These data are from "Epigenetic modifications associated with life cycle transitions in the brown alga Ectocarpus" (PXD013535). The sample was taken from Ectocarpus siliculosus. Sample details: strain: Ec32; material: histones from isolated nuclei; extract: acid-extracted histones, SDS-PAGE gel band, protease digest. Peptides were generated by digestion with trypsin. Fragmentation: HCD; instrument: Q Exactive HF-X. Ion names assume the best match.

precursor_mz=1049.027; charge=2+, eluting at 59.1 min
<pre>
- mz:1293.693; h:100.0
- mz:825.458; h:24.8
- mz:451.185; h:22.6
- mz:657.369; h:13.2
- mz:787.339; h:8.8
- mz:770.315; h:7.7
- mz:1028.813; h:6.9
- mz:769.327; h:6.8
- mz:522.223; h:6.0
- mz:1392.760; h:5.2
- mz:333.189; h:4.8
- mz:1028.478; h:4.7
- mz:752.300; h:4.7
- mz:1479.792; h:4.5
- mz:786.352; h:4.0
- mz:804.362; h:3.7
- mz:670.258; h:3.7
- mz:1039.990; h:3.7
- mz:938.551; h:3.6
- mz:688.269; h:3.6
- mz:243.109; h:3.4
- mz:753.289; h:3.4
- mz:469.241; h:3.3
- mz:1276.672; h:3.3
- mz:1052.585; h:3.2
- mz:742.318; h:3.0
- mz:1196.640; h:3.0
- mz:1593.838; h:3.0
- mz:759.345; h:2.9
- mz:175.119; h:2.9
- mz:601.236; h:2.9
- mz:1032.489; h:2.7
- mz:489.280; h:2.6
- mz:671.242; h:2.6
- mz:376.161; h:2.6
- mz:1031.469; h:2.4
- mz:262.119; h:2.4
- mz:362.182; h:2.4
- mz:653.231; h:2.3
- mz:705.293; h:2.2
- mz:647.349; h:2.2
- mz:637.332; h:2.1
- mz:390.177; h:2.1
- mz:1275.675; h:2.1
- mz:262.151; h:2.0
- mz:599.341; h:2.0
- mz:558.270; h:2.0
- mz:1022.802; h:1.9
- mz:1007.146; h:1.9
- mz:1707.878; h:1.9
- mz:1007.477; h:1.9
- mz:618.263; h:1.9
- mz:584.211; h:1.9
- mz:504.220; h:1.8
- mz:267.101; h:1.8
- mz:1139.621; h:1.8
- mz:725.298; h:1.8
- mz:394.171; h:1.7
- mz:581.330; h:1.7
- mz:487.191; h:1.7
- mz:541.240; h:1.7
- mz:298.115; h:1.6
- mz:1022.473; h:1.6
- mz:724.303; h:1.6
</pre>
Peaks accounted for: y1 = 175.12; b3 = 243.11; NF internal = 262.12; y2 = 262.15; y3 = 333.19; a4 = 362.18; NFN internal = 376.16; b4 = 390.18; PGSNL internal = 469.24; b5-NH3 = 487.19; y5 = 489.28; b5 = 504.22; b6-NH3 = 601.24; b6 = 618.26; y14²⁺ = 647.35; y7 = 657.37; b7-NH3 = 688.27; b7 = 705.29; b8-H2O = 786.35; b8-NH3 = 787.34; b8 = 804.36; y9 = 825.46; y10 = 938.55; y11 = 1052.59; y12 = 1139.62; y13 = 1196.64; y14-H2O = 1275.68; y14-NH3 = 1276.67; y14 = 1293.69; y15 = 1392.76; y16 = 1479.79; y17 = 1593.84; y18 = 1707.88
Proposed peptide: GANFNNSVPGSNLPAPAGVASR
Confidence: 0.99
Mods: none
Molecular formula: C89H141N29O30
Calculated monoisotopic mass: 2096.0399 Da
Explained intensity: 67%
Backbone bonds with an ion: 16 of 21
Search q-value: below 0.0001
Protein: Ubiquitin-protein ligase (Esi_0086_0094, D7G818)
Protein positions: 155-176